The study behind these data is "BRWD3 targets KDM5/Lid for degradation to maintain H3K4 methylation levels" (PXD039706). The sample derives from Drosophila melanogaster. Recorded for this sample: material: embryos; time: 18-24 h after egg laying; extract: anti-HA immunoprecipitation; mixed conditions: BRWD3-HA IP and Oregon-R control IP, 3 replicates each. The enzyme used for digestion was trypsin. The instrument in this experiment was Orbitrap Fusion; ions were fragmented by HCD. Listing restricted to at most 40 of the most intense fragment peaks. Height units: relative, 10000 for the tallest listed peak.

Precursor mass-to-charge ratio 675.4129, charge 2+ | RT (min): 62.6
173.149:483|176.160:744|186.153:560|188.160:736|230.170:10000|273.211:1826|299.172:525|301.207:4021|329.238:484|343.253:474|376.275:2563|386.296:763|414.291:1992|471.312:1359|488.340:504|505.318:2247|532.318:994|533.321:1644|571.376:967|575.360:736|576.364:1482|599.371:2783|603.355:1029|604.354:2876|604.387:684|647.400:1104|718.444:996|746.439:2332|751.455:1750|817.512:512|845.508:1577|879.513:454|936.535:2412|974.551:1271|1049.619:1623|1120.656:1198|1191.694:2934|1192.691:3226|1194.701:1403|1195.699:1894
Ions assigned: 376.275 -> y1 +K(+229.16), 505.318 -> y2 +E, 604.387 -> y3 +V, 751.455 -> y4 +F, 879.513 -> y5 +Q, 936.535 -> y6 +G, 1049.619 -> y7 +L, 301.207 -> b1 +(+229.16)-A, 414.291 -> b2 +L, 471.312 -> b3 +G, 599.371 -> b4 +Q, 746.439 -> b5 +F, 845.508 -> b6 +V, 974.551 -> b7 +E, 273.211 -> a1, 386.296 -> a2, 571.376 -> a4, 718.444 -> a5, 817.512 -> a6, 299.172 -> int. LGQ, 230.170 -> cleaved tag
Putative peptide: (+229.16)-ALGQFVEK(+229.16)
Estimated confidence: 0.99
Modifications: a TMT 6/10/11-plex tag on the N-terminus and a TMT 6/10/11-plex tag on K8
Calculated monoisotopic mass: 1348.8120 Da
Precursor error: -0.6 ppm
Cleavages seen: 7 of 7
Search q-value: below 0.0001
Measured neutral mass: 1348.811 Da
Order taken from the database: none